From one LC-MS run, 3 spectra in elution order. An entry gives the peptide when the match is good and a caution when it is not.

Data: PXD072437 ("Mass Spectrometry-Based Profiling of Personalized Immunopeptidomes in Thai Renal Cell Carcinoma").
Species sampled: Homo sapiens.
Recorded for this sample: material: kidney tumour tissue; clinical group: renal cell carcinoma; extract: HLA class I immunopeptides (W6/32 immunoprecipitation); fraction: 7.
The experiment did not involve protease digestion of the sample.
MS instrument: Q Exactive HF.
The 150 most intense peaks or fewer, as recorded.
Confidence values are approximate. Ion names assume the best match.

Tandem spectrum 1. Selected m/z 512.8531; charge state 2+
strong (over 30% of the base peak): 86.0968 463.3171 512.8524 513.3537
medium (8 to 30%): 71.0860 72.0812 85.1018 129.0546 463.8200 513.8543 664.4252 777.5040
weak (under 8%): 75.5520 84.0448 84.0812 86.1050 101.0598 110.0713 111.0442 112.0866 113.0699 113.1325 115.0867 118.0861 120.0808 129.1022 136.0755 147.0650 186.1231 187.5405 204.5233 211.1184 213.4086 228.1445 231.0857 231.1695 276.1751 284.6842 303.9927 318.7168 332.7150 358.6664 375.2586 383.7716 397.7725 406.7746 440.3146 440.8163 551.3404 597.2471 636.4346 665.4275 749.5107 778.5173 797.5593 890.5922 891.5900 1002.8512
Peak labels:
- 118.0861: y1
- 231.1695: y2
- 797.5593: y7
- 228.1445: b2
- 284.6842: b5^2
- 397.7725: b7^2
- 211.1184: b2-17
- 551.3404: b5-17
- 276.1751: b5-17^2
- 664.4252: b6-17
- 332.7150: b6-17^2
- 777.5040: b7-17
- 890.5922: b8-17
- 512.8524: precursor^2
- 72.0812: imm V
- 86.0968: imm L/I
- 112.0866: imm R-17
- 513.3537: precursor^2 M+1
- 513.8543: precursor^2 M+2
- 665.4275: b6-17 M+1
- 891.5900: b8-17 M+1
Possible peptides:
1) ARALRLLLV (prob. 80%)
2) something unlisted (prob. 20%)

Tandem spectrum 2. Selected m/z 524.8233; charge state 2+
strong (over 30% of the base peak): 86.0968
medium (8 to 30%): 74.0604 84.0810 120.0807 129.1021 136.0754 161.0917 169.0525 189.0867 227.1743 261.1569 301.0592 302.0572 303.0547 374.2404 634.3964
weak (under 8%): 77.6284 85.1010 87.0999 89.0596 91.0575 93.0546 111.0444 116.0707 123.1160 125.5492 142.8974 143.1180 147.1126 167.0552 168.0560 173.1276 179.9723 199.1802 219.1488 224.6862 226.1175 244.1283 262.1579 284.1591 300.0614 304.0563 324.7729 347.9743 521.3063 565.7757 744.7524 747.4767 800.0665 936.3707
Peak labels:
- 147.1126: y1
- 261.1569: y2
- 374.2404: y3
- 521.3063: y4
- 634.3964: y5
- 747.4767: y6
- 189.0867: b2
- 129.1021: y1-18
- 244.1283: y2-17
- 284.1591: b3-18
- 74.0604: a1
- 161.0917: a2
- 199.1802: int(II-28)
- 227.1743: int(II)
- 84.0810: imm K-17
- 86.0968: imm L/I
- 120.0807: imm F
- 87.0999: imm L/I M+1
- 262.1579: y2 M+1
Possible peptides:
1) TSIILFLNK (prob. 65%)
2) TSLILFLNK (prob. 35%)
Leucine and isoleucine cannot be told apart here.

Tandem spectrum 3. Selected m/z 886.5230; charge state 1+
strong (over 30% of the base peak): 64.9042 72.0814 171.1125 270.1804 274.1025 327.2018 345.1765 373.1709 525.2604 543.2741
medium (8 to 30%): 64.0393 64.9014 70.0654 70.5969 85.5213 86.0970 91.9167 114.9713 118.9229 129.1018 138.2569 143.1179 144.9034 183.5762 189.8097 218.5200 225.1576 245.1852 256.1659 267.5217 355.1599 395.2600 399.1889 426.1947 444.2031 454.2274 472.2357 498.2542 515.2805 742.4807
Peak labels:
- 245.1852: y2
- 274.1025: b3
- 373.1709: b4
- 472.2357: b5
- 543.2741: b6
- 355.1599: b4-18
- 454.2274: b5-18
- 525.2604: b6-18
- 345.1765: a4
- 515.2805: a6
- 256.1659: int(GVV)
- 270.1804: int(VVA)
- 327.2018: int(GVVA)
- 72.0814: imm V
- 86.0970: imm L/I
Possible peptides:
1) SEGVVAVLL (prob. 95%)